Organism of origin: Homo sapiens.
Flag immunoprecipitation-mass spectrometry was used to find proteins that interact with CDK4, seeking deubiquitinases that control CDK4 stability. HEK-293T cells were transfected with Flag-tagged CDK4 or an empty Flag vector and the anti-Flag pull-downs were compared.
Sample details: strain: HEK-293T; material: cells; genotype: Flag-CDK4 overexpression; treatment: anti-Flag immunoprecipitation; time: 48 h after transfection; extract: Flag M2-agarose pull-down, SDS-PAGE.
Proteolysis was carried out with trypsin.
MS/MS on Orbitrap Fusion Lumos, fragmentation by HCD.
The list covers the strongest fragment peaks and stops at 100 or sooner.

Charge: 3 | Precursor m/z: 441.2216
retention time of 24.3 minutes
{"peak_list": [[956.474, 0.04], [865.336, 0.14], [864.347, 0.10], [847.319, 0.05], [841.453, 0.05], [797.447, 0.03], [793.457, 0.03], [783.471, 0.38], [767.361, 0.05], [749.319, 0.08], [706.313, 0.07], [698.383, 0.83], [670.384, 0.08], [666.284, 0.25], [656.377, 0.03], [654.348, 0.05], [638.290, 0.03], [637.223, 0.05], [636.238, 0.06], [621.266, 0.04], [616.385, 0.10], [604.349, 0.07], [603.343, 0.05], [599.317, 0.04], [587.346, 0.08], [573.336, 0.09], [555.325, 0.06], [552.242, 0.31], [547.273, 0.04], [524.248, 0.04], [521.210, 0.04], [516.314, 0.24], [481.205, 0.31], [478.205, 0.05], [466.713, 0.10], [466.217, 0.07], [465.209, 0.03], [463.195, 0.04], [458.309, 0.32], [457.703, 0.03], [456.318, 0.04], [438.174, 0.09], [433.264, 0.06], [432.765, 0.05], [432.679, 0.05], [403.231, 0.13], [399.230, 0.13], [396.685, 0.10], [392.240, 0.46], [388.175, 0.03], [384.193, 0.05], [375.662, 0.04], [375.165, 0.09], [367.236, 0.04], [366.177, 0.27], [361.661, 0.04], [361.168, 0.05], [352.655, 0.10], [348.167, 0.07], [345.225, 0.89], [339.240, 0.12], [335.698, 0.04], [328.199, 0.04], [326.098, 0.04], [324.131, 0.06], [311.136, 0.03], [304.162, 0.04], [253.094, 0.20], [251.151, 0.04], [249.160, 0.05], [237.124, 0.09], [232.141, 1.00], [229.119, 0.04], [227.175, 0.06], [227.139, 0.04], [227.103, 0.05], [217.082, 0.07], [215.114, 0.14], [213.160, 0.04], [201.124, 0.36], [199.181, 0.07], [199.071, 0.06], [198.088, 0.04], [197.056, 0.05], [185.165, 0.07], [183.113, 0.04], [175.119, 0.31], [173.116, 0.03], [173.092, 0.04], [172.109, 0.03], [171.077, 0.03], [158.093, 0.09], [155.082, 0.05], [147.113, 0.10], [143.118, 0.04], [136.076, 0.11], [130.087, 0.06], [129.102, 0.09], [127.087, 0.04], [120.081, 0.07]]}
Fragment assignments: y1-NH3+ (158.093), internal T(-h2o)D-CO (171.077), y3++ (173.116), y1+ (175.119), internal NT(-h2o) (198.088), internal T(-h2o)D (199.071), internal LI-CO (199.181), a2+ (201.124), y2-NH3+ (215.114), internal LI (227.175), b2+ (229.119), y2+ (232.141), internal LH (251.151), internal HD (253.094), internal HDA (324.131), y3-NH3+ (328.199), y3+ (345.225), b3-H2O+ (348.167), b3+ (366.177), b7++ (375.165), b8++ (432.679), internal HDAN (438.174), y4+ (458.309), b4-H2O+ (463.195), b4+ (481.205), a5+ (524.248), y10++ (547.273), b5+ (552.242), y5-H2O+ (555.325), y5+ (573.336), a6+ (638.290), y6+ (656.377), b6+ (666.284), b7+ (749.319), y8+ (841.453), b8-NH3+ (847.319), b8+ (864.347), y9+ (956.474)
ID: DLHDANT(-h2o)DLIGR (strong, 85%); alternatively none of these (very weak, 15%)
Modified residues: dehydration on T7
Precursor error: +0.6 ppm
Bonds covered: 10 of 11
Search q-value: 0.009
Protein: Monocarboxylate transporter 1 (SLC16A1, P53985)
Order taken from the database: D1-L2